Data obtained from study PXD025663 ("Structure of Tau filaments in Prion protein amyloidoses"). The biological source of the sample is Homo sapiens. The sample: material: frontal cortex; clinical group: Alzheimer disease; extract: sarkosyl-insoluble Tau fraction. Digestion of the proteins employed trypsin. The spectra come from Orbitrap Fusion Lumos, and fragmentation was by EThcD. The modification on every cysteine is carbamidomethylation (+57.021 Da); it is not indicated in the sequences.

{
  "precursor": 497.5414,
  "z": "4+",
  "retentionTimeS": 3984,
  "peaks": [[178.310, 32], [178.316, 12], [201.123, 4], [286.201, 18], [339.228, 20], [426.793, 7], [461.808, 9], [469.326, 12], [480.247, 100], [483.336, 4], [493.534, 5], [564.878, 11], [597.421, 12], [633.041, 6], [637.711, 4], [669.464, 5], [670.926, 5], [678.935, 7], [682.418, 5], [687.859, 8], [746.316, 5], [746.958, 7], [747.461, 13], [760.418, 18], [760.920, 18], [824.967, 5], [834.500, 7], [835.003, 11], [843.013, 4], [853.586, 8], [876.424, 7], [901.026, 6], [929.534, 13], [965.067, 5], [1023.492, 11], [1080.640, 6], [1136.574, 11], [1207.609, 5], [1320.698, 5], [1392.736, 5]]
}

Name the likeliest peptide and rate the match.
TAMNVNDLFLAIAKKLPK
Chance of being right: 0.99

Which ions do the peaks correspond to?
| m/z | ion |
|---|---|
| 426.793 | z8 2+ |
| 469.326 | z4 |
| 483.336 | z9 2+ |
| 564.878 | y10 2+ |
| 597.421 | z5 |
| 669.464 | z6+H |
| 670.926 | z12 2+ |
| 678.935 | y12 2+ |
| 746.316 | b7 |
| 760.418 | c14 2+ |
| 760.920 | c14 2+ M+1 |
| 834.500 | z15 2+ |
| 835.003 | z15 2+ M+1 |
| 853.586 | z8+H |
| 876.424 | c8 |
| 929.534 | c17 2+ |
| 1023.492 | c9 |
| 1136.574 | c10 |
| 1207.609 | c11 |
| 1320.698 | c12 |